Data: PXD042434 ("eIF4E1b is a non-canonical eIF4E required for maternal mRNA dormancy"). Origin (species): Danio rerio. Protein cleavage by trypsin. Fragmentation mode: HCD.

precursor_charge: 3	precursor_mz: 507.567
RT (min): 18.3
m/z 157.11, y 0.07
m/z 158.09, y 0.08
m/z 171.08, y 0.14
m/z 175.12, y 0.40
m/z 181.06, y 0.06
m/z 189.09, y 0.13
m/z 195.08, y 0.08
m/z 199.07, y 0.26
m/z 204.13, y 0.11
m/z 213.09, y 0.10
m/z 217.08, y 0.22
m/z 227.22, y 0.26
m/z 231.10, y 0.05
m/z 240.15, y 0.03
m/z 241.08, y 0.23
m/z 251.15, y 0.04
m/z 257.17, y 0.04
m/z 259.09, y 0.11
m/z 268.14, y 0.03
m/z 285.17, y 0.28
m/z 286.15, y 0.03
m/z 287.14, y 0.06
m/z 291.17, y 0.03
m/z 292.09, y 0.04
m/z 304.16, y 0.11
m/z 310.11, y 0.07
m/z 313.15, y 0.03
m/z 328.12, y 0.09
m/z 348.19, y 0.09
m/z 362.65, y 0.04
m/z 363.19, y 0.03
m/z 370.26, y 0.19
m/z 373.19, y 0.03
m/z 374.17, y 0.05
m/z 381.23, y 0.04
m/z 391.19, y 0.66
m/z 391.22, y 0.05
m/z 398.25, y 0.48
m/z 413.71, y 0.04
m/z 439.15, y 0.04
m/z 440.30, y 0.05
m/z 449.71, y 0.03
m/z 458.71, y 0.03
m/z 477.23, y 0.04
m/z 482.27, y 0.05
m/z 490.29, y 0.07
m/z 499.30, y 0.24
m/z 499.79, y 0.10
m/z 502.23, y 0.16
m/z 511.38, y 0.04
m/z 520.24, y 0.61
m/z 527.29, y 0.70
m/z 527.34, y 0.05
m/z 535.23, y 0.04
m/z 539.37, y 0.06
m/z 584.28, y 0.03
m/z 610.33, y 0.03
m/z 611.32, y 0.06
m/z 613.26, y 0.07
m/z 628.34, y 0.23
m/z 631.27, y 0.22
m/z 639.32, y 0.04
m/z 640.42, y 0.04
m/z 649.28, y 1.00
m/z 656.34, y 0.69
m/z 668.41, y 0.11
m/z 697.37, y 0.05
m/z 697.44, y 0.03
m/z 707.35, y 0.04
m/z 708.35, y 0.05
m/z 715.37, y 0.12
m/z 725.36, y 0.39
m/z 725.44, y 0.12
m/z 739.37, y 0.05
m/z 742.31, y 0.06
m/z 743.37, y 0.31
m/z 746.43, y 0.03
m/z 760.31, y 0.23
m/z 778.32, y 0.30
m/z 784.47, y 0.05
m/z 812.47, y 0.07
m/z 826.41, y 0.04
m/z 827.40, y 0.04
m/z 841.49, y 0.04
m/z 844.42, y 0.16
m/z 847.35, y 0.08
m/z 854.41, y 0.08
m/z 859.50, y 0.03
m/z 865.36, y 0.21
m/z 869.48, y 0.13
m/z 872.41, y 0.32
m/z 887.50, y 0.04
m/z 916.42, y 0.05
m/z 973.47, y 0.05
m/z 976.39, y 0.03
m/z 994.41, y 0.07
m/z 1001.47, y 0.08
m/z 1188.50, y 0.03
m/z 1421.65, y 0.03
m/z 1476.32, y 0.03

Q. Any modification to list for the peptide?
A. Yes, it bears deamidation on Q11.

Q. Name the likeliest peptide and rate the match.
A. RQLEESEEESQ(+0.98)R [0.99]

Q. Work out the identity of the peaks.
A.
175.12  y1
304.16  y2
391.19  y3
520.24  y4
649.28  y5
778.32  y6
865.36  y7
994.41  y8
285.17  b2
398.25  b3
527.29  b4
656.34  b5
743.37  b6
872.41  b7
1001.47  b8
157.11  y1-H2O
158.09  y1-NH3
286.15  y2-H2O
287.14  y2-NH3
373.19  y3-H2O
374.17  y3-NH3
502.23  y4-H2O
631.27  y5-H2O
760.31  y6-H2O
847.35  y7-H2O
976.39  y8-H2O
268.14  b2-NH3
381.23  b3-NH3
725.36  b6-H2O
363.19  b6-H2O^2+
854.41  b7-H2O
257.17  a2
370.26  a3
499.30  a4
628.34  a5
715.37  a6
844.42  a7
189.09  ES-CO internal
199.07  ES-H2O internal
217.08  ES internal
231.10  EE-CO internal
241.08  EE-H2O internal
259.09  EE internal

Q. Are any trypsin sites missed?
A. Number missed: 1, directly after R1.

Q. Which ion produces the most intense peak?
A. The signal at m/z 649.28 corresponds to y5, namely the last 5 residues (EESQR), charge 1+.